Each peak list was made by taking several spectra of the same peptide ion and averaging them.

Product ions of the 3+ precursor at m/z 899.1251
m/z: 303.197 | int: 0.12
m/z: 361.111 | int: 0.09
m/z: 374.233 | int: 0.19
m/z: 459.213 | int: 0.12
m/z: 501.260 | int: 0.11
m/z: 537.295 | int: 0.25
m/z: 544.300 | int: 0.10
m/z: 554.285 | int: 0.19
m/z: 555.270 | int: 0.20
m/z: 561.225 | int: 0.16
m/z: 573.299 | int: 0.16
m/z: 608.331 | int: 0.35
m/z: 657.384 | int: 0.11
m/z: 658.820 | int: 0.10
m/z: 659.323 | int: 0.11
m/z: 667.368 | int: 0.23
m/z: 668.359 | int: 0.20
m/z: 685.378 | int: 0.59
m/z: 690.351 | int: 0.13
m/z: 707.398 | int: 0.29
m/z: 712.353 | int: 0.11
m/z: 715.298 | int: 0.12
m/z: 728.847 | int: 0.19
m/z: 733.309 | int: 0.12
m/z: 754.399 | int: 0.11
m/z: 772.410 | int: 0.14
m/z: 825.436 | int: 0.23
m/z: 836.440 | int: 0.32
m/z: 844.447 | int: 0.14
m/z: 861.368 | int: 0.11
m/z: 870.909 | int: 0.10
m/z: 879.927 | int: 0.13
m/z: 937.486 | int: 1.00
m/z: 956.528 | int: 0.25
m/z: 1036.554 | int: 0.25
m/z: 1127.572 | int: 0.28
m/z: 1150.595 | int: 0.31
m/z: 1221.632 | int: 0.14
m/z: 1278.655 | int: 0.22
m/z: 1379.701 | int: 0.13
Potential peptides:
  ISSVNAISALC[Carbamidomethyl]EATGANVTEVAYAVGK [almost certain]
Modified residues: carbamidomethylation on C11 | Monoisotopic mass: 2694.3534 Da | Explained intensity: 75%
Annotation: [(937.486, "y9"), (685.378, "b7"), (608.331, "y6"), (836.440, "y8"), (1150.595, "y11"), (707.398, "y7"), (1036.554, "y10"), (537.295, "y5"), (956.528, "b10"), (825.436, "b9-H2O"), (667.368, "b7-H2O"), (1278.655, "y13"), (668.359, "b7-NH3"), (555.270, "b6-NH3"), (554.285, "b6-H2O"), (374.233, "y4"), (772.410, "b8"), (1221.632, "y12"), (1379.701, "y14"), (690.351, "y14²⁺"), (303.197, "y3"), (754.399, "b8-H2O"), (657.384, "a7"), (501.260, "b5"), (361.111, "int C[Carbamidomethyl]EA")]

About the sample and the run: The sample was sourced from Zea mays. How were the ions fragmented? By CID.